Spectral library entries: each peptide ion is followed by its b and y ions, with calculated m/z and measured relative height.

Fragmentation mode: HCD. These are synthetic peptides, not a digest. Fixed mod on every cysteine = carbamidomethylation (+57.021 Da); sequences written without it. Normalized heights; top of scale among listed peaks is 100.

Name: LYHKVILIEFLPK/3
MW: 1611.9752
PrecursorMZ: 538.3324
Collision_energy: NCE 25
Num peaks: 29
147.113 4 y1
244.166 41 y2
277.155 15 b2
321.192 5 b5 2+
357.250 7 y3
373.726 16 y6 2+
377.734 35 b6 2+
414.214 7 b3
430.268 6 y7 2+
434.276 69 b7 2+
486.810 1 y8 2+
490.818 38 b8 2+
504.318 30 y4
542.309 4 b4
555.340 15 b9 2+
600.392 9 y10 2+
628.874 15 b10 2+
633.361 68 y5
641.377 16 b5
668.921 100 y11 2+
685.416 10 b11 2+
746.445 62 y6
750.453 24 y12 2+
754.461 22 b6
859.529 34 y7
867.545 24 b7
972.613 8 y8
980.629 3 b8
1071.681 6 y9

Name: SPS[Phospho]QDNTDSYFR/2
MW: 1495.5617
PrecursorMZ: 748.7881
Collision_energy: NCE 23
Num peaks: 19
175.119 26 y1
185.092 44 b2
322.187 45 y2
352.090 15 b3
480.149 19 b4
485.251 36 y3
572.283 84 y4
595.176 54 b5
687.310 58 y5
705.272 97 y11 2+
709.219 23 b6
788.357 72 y6
810.267 15 b7
902.400 100 y7
925.294 55 b8
1017.427 99 y8
1145.486 54 y9
1175.389 10 b10
1312.484 37 y10

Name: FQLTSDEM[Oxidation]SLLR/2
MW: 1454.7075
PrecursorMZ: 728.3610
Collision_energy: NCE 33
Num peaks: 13
175.119 9 y1
276.134 100 b2
288.203 4 y2
389.218 11 b3
401.287 2 y3
488.319 5 y4
490.266 2 b4
635.354 5 y5
764.397 10 y6
879.424 9 y7
966.456 27 y8
1067.504 41 y9
1180.588 45 y10

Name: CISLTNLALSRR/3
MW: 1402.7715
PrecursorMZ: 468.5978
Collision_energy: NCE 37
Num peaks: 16
175.119 22 y1
274.122 5 b2
301.690 2 y5 2+
358.232 4 y6 2+
361.154 2 b3
415.254 7 y7 2+
418.252 3 y3
465.778 25 y8 2+
522.320 13 y9 2+
531.336 4 y4
565.836 100 y10 2+
602.373 8 y5
622.378 10 y11 2+
715.457 2 y6
829.500 3 y7
930.548 3 y8